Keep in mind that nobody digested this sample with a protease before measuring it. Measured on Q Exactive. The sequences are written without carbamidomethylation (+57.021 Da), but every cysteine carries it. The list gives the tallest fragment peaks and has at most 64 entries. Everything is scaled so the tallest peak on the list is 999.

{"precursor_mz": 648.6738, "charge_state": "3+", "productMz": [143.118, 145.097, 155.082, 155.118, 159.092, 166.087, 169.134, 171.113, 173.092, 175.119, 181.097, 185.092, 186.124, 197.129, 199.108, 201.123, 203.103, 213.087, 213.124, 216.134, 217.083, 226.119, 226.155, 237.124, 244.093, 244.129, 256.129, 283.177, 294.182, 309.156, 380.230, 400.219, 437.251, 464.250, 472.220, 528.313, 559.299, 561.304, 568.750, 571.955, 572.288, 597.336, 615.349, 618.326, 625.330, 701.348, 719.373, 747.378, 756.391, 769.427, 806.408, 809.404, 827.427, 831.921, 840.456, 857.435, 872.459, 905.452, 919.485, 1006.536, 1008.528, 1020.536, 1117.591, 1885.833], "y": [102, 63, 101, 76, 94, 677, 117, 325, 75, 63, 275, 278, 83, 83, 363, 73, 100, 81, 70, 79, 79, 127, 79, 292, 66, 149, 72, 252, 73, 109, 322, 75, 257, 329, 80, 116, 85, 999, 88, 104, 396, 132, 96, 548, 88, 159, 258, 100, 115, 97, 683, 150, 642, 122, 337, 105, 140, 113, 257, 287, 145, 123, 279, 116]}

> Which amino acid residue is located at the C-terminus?
Tyrosine, Y.

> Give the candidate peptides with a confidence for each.
1. DPSKTGIGAPTISTGPPGKY | 0.99

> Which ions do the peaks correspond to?
int. GI-CO: 143.118
int. GP: 155.082
int. GI: 171.113
int. PT-H2O: 181.097
a(2): 185.092
int. GK: 186.124
int. PT: 199.108
int. IS: 201.123
b(2): 213.087
int. SK: 216.134
int. GAP: 226.119
b(5)-H2O 2+: 256.129
int. PGK: 283.177
int. GPPG: 309.156
int. PPGK: 380.230
y(4): 464.250
y(11) 2+: 559.299
y(5): 561.304
y(6): 618.326
y(7): 719.373
b(8): 756.391
y(8): 806.408
b(9): 827.427
y(9): 919.485
y(10): 1020.536
y(11): 1117.591